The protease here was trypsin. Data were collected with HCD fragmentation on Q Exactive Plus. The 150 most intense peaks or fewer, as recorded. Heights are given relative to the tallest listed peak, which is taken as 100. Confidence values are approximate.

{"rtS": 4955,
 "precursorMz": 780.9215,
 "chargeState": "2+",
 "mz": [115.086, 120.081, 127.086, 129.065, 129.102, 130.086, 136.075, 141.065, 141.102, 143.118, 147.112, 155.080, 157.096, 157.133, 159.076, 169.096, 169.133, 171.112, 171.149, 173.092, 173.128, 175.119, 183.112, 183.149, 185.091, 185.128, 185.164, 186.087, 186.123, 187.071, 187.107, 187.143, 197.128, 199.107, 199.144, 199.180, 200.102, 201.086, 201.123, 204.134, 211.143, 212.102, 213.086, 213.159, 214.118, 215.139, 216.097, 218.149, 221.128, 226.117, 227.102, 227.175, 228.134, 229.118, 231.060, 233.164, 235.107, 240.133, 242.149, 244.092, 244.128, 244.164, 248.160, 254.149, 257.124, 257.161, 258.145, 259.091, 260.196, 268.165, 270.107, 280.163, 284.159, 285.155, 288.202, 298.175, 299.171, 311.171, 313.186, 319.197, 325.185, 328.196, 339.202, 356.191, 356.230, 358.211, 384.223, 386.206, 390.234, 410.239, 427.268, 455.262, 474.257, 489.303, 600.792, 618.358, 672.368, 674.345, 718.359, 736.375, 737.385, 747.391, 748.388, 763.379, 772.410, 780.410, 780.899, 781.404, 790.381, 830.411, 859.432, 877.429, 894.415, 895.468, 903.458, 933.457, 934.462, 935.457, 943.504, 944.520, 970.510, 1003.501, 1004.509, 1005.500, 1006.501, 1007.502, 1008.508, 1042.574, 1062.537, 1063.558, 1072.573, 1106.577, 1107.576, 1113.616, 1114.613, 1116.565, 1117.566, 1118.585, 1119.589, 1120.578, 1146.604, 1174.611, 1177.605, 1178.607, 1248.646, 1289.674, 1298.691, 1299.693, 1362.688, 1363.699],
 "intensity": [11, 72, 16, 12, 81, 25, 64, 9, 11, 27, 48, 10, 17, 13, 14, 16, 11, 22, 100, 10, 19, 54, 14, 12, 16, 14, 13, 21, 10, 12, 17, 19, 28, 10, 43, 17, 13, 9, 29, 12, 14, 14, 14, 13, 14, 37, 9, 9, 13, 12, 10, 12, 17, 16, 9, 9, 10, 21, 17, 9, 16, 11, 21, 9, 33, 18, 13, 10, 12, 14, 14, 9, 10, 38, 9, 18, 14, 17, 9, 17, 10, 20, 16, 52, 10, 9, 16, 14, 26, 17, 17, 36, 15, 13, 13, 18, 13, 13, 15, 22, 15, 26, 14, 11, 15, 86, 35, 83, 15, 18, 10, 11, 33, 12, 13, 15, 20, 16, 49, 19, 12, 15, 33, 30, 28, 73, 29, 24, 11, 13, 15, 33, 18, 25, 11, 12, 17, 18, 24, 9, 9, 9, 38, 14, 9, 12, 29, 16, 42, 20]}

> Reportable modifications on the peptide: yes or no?
Yes, namely oxidation on M9.

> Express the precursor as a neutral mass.
With 1.00728 as the proton mass, (m/z − 1.00728) × 2 = 1559.828 Da.

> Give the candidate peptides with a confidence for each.
1. VVGGAAVLM(+15.99)EEVAATK, firm, 99%

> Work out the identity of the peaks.
129.102 y1-H2O, 130.086 y1-NH3, 147.112 y1, 171.149 a2, 186.087 int. GGA, 199.144 b2, 200.102 int. GAA, 214.118 int. VGG, 226.117 int. AAT-H2O, 242.149 int. AAV, 244.128 int. AAT, 248.160 y2, 257.124 int. GGAA, 285.155 int. VGGA, 299.171 int. GAAV, 313.186 b4, 319.197 y3, 356.230 a5, 384.223 b5, 390.234 y4, 427.268 a6, 455.262 b6, 489.303 y5, 747.391 y7, 748.388 y7 13C, 772.410 precursor-NH3^2+, 894.415 y8, 943.504 y9-CH4SO, 1007.502 y9, 1008.508 y9 13C, 1042.574 y10-CH4SO, 1106.577 y10, 1107.576 y10 13C, 1113.616 y11-CH4SO, 1114.613 y11-CH4SO 13C, 1177.605 y11, 1178.607 y11 13C, 1248.646 y12, 1298.691 y14-CH4SO, 1299.693 y14-CH4SO 13C, 1362.688 y14, 1363.699 y14 13C

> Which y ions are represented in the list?
y1, y2, y3, y4, y5, y7, y8, y9, y10, y11, y12 and y14.